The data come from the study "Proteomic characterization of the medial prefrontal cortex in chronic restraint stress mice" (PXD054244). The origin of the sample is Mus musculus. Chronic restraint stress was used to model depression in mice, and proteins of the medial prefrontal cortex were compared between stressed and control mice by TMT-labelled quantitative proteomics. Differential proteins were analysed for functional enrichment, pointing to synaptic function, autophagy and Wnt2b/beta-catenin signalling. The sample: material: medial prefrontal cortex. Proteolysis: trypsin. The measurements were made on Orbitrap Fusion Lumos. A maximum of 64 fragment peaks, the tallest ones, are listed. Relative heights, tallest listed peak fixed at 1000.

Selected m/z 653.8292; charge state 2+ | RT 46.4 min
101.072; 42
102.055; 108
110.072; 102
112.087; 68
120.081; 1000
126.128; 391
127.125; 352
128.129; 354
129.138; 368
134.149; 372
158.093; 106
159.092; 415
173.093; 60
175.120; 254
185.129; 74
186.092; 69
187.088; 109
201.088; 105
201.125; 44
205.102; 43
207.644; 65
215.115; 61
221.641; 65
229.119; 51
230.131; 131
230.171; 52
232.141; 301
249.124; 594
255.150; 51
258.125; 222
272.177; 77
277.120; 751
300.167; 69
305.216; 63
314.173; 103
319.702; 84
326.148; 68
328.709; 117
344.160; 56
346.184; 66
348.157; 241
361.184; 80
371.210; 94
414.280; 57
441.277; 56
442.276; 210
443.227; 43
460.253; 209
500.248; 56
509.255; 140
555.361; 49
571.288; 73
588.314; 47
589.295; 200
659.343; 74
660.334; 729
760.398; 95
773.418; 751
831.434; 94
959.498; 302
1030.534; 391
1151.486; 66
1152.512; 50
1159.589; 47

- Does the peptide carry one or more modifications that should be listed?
  None to report.

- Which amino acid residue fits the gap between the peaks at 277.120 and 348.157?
  With a residue mass of 71.037, alanine (A) matches the gap of 71.037.

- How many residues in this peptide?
  11 residues.

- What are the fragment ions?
  y1 +R (175.120); y2 +G (232.141); y3 +E (361.184); y4 +V (460.253); y5 +E (589.295); y6 +A (660.334); y7 +L (773.418); y8 +W (959.498); y9 +A (1030.534); y10 +E (1159.589); b2 +FE (277.120); b3 +A (348.157); y1-NH3 (158.093); y2-NH3 (215.115); y3-NH3 (344.160); y4-NH3 (443.227); y5-H2O (571.288); a2 (249.124); internal EA-CO (173.093); internal LA (185.129); internal EA (201.088); internal EV-CO (201.125); internal EV (229.119); internal AW-CO (230.131); internal AW (258.125); internal LAE (314.173); internal AWL (371.210); imm(E) (102.055); imm(R-NH3) (112.087); imm(F) (120.081); imm(W) (159.092)

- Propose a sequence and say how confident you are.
  FEAWLAEVEGR
ID confidence: 99%